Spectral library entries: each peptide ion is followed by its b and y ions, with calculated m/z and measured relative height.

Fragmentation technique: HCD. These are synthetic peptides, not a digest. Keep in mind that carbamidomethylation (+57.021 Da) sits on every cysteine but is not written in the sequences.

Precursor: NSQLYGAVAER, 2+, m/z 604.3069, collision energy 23
mz=175.119 I=0.040 ion=y1; mz=202.082 I=0.110 ion=b2; mz=304.162 I=0.050 ion=y2; mz=330.141 I=0.420 ion=b3
mz=375.199 I=0.170 ion=y3; mz=383.198 I=0.020 ion=y7++; mz=439.740 I=0.010 ion=y8++; mz=443.225 I=0.390 ion=b4
mz=474.267 I=0.130 ion=y4; mz=503.769 I=0.180 ion=y9++; mz=545.304 I=0.090 ion=y5; mz=547.285 I=0.070 ion=y10++
mz=602.326 I=0.760 ion=y6; mz=606.288 I=0.120 ion=b5; mz=663.310 I=0.020 ion=b6; mz=734.347 I=0.030 ion=b7
mz=765.389 I=1.000 ion=y7; mz=833.415 I=0.030 ion=b8; mz=878.473 I=0.530 ion=y8; mz=904.452 I=0.010 ion=b9
mz=1006.532 I=0.140 ion=y9

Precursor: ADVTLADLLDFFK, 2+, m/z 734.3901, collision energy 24
mz=147.113 I=0.079 ion=y1; mz=187.071 I=0.105 ion=b2; mz=286.140 I=0.211 ion=b3; mz=294.181 I=0.132 ion=y2
mz=387.187 I=0.263 ion=b4; mz=441.250 I=0.079 ion=y3; mz=500.271 I=0.158 ion=b5; mz=556.277 I=1.000 ion=y4
mz=571.309 I=0.526 ion=b6; mz=641.358 I=0.079 ion=y11++; mz=669.361 I=0.079 ion=y5; mz=698.872 I=0.053 ion=y12++
mz=782.445 I=0.053 ion=y6; mz=897.472 I=0.763 ion=y7; mz=912.504 I=0.184 ion=b9; mz=968.509 I=0.395 ion=y8
mz=1081.593 I=0.158 ion=y9; mz=1182.641 I=0.158 ion=y10

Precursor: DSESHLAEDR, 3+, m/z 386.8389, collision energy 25
mz=175.119 I=0.200 ion=y1; mz=203.066 I=0.200 ion=b2; mz=290.146 I=0.260 ion=y2; mz=302.158 I=0.040 ion=y5++
mz=370.688 I=0.490 ion=y6++; mz=414.204 I=1.000 ion=y7++; mz=419.188 I=0.280 ion=y3; mz=478.725 I=0.650 ion=y8++
mz=490.226 I=0.770 ion=y4; mz=522.241 I=0.630 ion=y9++; mz=556.200 I=0.020 ion=b5; mz=603.310 I=0.580 ion=y5
mz=740.369 I=0.060 ion=y6; mz=827.401 I=0.020 ion=y7

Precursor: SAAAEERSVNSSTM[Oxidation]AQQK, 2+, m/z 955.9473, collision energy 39
mz=147.113 I=0.441 ion=y1; mz=159.076 I=1.000 ion=b2; mz=230.114 I=0.882 ion=b3; mz=275.171 I=0.632 ion=y2
mz=301.151 I=0.397 ion=b4; mz=430.193 I=0.265 ion=b5; mz=474.267 I=0.338 ion=y4; mz=508.244 I=0.338 ion=b10++
mz=551.760 I=0.323 ion=b11++; mz=715.337 I=0.559 ion=b7; mz=802.369 I=0.397 ion=b8; mz=901.437 I=0.721 ion=b9
mz=1015.480 I=0.824 ion=b10; mz=1102.512 I=0.750 ion=b11; mz=1189.544 I=0.250 ion=b12; mz=1290.592 I=0.441 ion=b13

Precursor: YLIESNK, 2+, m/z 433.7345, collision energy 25
mz=147.113 I=0.010 ion=y1; mz=261.156 I=0.030 ion=y2; mz=277.155 I=0.300 ion=b2; mz=295.661 I=0.030 ion=y5++
mz=348.188 I=0.120 ion=y3; mz=352.203 I=0.010 ion=y6++; mz=390.239 I=0.010 ion=b3; mz=477.230 I=0.190 ion=y4
mz=590.314 I=1.000 ion=y5; mz=703.398 I=0.210 ion=y6

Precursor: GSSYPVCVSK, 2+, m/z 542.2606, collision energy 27
mz=145.061 I=0.030 ion=b2; mz=147.113 I=0.020 ion=y1; mz=232.093 I=0.030 ion=b3; mz=234.145 I=0.030 ion=y2
mz=345.186 I=0.190 ion=y6++; mz=395.156 I=0.020 ion=b4; mz=426.718 I=0.050 ion=y7++; mz=493.244 I=0.050 ion=y4
mz=592.312 I=0.030 ion=y5; mz=689.365 I=1.000 ion=y6; mz=852.428 I=0.100 ion=y7; mz=939.460 I=0.060 ion=y8

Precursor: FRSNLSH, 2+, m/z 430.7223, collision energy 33
mz=156.077 I=1.000 ion=y1; mz=243.109 I=0.170 ion=y2; mz=304.177 I=0.040 ion=b2; mz=356.193 I=0.020 ion=y3
mz=391.209 I=0.020 ion=b3; mz=505.252 I=0.250 ion=b4; mz=557.268 I=0.040 ion=y5; mz=618.336 I=0.160 ion=b5
mz=705.368 I=0.270 ion=b6

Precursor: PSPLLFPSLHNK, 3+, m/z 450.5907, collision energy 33
mz=147.113 I=0.020 ion=y1; mz=185.092 I=0.280 ion=b2; mz=261.156 I=0.220 ion=y2; mz=282.145 I=0.070 ion=b3
mz=348.195 I=0.360 ion=y6++; mz=395.229 I=0.650 ion=b4; mz=398.215 I=0.350 ion=y3; mz=421.730 I=0.040 ion=y7++
mz=508.313 I=0.400 ion=b5; mz=511.299 I=0.140 ion=y4; mz=598.331 I=0.370 ion=y5; mz=655.381 I=0.080 ion=b6
mz=695.383 I=1.000 ion=y6; mz=842.452 I=0.140 ion=y7; mz=955.536 I=0.100 ion=y8; mz=1068.620 I=0.010 ion=y9

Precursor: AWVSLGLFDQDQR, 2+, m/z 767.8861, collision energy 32
mz=175.119 I=0.060 ion=y1; mz=258.124 I=1.000 ion=b2; mz=303.178 I=0.390 ion=y2; mz=357.192 I=0.110 ion=b3
mz=418.204 I=0.030 ion=y3; mz=444.224 I=0.070 ion=b4; mz=546.263 I=0.250 ion=y4; mz=557.308 I=0.020 ion=b5
mz=614.330 I=0.030 ion=b6; mz=661.290 I=0.150 ion=y5; mz=808.358 I=0.340 ion=y6; mz=921.442 I=0.180 ion=y7
mz=978.464 I=0.850 ion=y8; mz=1091.548 I=0.220 ion=y9; mz=1178.580 I=0.640 ion=y10; mz=1277.648 I=0.260 ion=y11